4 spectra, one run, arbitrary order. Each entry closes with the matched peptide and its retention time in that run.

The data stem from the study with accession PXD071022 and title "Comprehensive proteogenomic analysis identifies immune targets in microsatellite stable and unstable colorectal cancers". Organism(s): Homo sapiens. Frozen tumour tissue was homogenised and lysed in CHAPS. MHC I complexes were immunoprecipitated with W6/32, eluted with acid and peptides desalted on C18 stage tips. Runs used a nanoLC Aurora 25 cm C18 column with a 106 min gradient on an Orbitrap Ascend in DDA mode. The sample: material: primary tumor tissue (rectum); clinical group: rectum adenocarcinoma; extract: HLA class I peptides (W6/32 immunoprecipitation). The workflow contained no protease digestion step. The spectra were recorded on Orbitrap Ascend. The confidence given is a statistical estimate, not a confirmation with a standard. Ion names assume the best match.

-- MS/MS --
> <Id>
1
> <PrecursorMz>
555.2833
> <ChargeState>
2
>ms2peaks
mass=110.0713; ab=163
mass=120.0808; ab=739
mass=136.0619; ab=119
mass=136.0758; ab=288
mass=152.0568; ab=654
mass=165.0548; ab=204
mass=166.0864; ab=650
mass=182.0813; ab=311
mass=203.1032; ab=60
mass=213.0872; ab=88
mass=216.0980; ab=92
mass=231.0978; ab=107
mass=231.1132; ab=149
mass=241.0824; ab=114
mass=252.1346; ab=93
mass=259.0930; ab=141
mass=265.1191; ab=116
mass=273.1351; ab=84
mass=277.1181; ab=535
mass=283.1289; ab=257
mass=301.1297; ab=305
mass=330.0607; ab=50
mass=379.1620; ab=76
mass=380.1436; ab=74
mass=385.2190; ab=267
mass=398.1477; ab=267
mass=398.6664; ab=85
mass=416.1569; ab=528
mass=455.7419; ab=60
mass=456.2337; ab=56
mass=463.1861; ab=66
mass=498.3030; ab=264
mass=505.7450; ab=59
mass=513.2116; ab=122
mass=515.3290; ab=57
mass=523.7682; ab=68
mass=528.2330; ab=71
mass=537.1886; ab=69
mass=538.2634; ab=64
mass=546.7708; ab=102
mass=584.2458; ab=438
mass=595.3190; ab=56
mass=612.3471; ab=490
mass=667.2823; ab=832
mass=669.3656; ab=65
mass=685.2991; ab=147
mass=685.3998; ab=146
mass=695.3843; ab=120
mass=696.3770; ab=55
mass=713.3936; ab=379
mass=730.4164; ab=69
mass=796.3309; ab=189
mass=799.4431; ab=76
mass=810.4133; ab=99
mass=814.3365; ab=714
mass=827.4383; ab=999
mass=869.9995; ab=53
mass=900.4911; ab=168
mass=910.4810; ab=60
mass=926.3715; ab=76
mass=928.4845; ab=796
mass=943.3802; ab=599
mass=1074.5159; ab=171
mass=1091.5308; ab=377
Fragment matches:
136.08,Y immonium
182.08,y1
265.12,y2-18
283.13,y2
379.16,y3-18
380.14,y3-17
385.22,b3
455.74,b8-18^2
456.23,b8-17^2
498.30,b4
546.77,p-17^2
595.32,b5-17
612.35,b5
685.40,a6
695.38,b6-18
713.39,b6
799.44,a7
810.41,b7-17
827.44,b7
900.49,a8
910.48,b8-18
928.48,b8
What it could be:
1) RLDINTNTY (very strong, 99%)
Likely interfering peptide: HYDPATEEF/2 at m/z 554.73, with y1 166.09, b2 301.13, b3 416.16, b4 513.21, b5 584.25, b6 685.30, b7 814.34, b8 943.38
Recorded at 54.3 min

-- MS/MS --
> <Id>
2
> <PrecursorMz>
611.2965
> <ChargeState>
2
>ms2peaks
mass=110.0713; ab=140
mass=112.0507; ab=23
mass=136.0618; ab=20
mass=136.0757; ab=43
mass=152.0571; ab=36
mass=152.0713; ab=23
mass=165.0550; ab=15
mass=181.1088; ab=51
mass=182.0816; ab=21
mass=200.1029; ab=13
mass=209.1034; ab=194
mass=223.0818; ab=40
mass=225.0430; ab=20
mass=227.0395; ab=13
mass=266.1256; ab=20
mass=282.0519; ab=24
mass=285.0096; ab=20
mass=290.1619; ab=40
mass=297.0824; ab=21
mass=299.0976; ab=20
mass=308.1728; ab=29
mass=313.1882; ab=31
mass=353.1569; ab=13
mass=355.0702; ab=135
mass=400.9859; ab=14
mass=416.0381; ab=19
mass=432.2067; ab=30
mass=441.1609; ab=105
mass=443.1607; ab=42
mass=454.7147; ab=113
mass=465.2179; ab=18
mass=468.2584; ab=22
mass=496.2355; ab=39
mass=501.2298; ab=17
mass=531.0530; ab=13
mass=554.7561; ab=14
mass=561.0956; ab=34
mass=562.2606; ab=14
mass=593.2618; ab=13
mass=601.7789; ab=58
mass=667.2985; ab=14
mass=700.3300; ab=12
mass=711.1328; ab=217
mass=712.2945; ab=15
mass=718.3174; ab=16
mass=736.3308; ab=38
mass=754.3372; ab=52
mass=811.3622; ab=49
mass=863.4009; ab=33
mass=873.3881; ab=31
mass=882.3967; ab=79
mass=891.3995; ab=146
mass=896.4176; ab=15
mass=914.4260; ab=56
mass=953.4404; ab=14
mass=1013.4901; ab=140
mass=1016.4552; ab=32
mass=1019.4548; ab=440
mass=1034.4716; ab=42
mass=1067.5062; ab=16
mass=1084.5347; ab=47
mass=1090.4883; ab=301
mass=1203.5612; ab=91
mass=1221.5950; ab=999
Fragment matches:
110.07,H immonium
181.11,a2
200.10,internal-QA
209.10,b2
266.13,internal-HQ
290.16,b3-18
308.17,b3
313.19,y3-18
353.16,internal-SHQ
468.26,y4
501.23,b9-18^2
667.30,b6
736.33,b7-18
754.34,b7
863.40,a8
873.39,b8-18
891.40,b8
896.42,y8-18
914.43,y8
1013.49,y9
1019.45,b9
1067.51,y10-17
1084.53,y10
1090.49,b10
1221.60,p
What it could be:
1) HAVEETSHQAL (very strong, 99%)
Recorded at 24.3 min

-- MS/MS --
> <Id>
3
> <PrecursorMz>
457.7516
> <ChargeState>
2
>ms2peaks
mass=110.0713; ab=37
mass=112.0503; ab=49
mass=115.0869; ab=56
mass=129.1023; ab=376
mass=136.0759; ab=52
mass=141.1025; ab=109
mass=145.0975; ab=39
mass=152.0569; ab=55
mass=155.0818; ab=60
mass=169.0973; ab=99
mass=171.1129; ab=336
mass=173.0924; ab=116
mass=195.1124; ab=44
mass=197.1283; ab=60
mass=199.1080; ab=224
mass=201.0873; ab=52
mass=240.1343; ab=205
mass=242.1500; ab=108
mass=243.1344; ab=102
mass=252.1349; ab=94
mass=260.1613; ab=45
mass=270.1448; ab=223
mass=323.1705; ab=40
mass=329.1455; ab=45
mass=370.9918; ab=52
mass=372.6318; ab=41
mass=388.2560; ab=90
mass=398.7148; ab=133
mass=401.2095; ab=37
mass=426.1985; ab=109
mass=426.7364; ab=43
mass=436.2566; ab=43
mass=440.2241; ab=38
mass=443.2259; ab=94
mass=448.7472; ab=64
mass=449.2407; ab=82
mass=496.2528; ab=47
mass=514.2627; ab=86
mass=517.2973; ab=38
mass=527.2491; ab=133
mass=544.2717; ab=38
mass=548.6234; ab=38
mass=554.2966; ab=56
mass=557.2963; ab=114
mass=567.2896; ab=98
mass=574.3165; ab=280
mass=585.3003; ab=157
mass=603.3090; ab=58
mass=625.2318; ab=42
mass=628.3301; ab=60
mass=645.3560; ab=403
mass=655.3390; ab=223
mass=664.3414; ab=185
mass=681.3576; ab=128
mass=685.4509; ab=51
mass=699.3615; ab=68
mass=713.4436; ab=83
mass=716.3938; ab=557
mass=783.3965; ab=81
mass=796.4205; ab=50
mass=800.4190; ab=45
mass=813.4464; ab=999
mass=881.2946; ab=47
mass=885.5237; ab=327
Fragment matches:
141.10,internal-PA-28
169.10,internal-PA
171.11,a2
199.11,b2
240.13,internal-PAA
242.15,a3
243.13,y2-17
252.13,b3-18
260.16,y2
270.14,b3
323.17,b4-18
329.15,internal-AAGE
388.26,y3
398.71,y8-17^2
426.20,internal-PAAGE
443.23,internal-GEKQ
448.75,p-18^2
449.24,p-17^2
517.30,y4
527.25,b6
554.30,internal-PAAGEK
557.30,y5-17
574.32,y5
628.33,y6-17
645.36,y6
655.34,b7
699.36,y7-17
716.39,y7
783.40,b8
796.42,y8-17
813.45,y8
What it could be:
1) TPAAGEKQL (very strong, 99%)
Recorded at 24.1 min

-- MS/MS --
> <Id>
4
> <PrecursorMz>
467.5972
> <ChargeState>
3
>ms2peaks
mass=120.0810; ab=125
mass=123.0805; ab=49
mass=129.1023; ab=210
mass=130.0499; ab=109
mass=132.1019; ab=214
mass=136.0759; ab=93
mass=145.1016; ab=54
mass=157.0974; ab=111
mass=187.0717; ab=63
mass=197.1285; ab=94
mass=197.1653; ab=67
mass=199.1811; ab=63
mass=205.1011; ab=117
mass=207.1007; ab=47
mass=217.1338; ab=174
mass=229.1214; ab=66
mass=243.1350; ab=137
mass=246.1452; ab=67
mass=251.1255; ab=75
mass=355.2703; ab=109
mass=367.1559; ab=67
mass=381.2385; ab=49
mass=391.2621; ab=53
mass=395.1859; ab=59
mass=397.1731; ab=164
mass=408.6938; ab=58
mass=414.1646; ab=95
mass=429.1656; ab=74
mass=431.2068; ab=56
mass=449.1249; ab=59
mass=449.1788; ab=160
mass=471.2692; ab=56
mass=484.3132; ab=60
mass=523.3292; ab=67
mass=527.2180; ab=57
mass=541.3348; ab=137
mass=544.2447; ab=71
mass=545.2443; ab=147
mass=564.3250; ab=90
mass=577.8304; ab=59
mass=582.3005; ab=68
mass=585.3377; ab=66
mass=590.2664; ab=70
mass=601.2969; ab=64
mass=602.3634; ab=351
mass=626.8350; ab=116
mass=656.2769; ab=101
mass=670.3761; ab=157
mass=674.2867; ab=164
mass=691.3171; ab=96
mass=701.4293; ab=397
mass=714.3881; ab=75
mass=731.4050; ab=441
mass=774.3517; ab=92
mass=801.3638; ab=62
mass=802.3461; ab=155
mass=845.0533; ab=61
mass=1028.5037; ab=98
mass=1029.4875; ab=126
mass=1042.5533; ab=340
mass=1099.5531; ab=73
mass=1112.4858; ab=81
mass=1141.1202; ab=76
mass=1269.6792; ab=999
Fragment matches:
132.10,y1
187.07,internal-EG
229.12,y2-17
243.14,internal-LE
246.15,y2
355.27,b3
471.27,internal-SRIN
484.31,b4
523.33,b5-18
541.33,b5
585.34,y5-17
602.36,y5
626.84,b11-17^2
670.38,b6
731.41,y6
1028.50,y9-18
1029.49,y9-17
1042.55,b9
1269.68,b11
What it could be:
1) KLLEGEESRINL (very strong, 99%)
Recorded at 68.3 min